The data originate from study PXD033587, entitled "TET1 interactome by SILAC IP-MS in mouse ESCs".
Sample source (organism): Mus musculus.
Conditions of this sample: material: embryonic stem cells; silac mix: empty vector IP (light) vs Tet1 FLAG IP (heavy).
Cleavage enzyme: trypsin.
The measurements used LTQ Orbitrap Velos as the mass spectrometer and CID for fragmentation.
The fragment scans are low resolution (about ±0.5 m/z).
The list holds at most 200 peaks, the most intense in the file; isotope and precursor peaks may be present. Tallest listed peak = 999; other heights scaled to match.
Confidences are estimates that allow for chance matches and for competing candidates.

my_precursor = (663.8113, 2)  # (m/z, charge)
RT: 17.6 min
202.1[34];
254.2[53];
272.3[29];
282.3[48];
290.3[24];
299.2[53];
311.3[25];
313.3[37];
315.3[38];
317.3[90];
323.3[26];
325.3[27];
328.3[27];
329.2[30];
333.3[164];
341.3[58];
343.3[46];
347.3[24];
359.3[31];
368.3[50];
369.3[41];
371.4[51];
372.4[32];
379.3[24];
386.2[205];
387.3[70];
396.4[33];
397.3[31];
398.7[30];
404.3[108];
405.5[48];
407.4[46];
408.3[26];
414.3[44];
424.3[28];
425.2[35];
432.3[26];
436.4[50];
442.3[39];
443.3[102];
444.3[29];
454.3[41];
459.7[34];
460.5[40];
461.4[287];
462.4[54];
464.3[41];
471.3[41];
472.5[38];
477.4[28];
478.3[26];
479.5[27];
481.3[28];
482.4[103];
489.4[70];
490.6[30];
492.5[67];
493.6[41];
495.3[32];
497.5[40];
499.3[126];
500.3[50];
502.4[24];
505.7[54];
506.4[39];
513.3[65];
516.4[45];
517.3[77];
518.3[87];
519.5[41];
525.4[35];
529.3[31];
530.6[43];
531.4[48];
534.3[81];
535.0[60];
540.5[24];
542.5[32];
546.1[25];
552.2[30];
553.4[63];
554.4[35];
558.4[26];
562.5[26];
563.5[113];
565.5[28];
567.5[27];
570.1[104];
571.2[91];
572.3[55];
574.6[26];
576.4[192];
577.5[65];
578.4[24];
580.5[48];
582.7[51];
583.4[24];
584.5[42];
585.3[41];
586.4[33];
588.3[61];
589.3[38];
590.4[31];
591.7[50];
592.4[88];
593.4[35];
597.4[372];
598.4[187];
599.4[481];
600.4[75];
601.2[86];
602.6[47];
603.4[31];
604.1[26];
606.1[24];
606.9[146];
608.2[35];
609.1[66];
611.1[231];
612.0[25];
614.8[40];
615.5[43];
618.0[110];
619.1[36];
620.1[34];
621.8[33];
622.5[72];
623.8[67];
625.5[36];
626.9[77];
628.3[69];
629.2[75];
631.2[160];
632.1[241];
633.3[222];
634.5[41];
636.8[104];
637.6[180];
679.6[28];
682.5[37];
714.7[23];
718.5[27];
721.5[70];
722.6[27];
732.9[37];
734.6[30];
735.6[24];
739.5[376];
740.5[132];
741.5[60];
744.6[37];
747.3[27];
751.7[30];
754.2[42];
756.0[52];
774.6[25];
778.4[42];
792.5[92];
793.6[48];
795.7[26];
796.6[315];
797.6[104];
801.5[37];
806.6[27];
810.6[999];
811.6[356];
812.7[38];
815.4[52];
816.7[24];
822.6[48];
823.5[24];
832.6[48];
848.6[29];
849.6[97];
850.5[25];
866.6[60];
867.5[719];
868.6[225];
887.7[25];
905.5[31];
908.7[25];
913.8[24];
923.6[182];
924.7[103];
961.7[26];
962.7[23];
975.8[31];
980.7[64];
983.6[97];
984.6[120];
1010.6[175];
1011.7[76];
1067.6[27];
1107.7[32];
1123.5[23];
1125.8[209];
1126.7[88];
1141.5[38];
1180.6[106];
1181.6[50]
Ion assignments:
299.2  b3-H2O+
317.3  b3+
333.3  y3+
386.2  b4-H2O+
387.3  b4-H2O+ iso1
404.3  b4+
443.3  y4-H2O+
461.4  y4+
499.3  b5-H2O+
500.3  b5-H2O+ iso1
517.3  b5+
563.5  y10++
576.4  y5+
577.5  y5+ iso1
588.3  b6+
606.9  y11++
739.5  y6+
740.5  y6+ iso1
792.5  y7-H2O+
793.6  y7-H2O+ iso1
810.6  y7+
811.6  y7+ iso1
923.6  y8+
924.7  y8+ iso1
1010.6  y9+
1011.7  y9+ iso1
1125.8  y10+
1126.7  y10+ iso1
1180.6  b11+
1181.6  b11+ iso1
Call: [Carbamidomethyl]-GSDSIAYDKGEK, probability 70% / GSD[Carbamidomethyl]SIAYDKGEK, probability 5%
Neutral mass: 1325.608 Da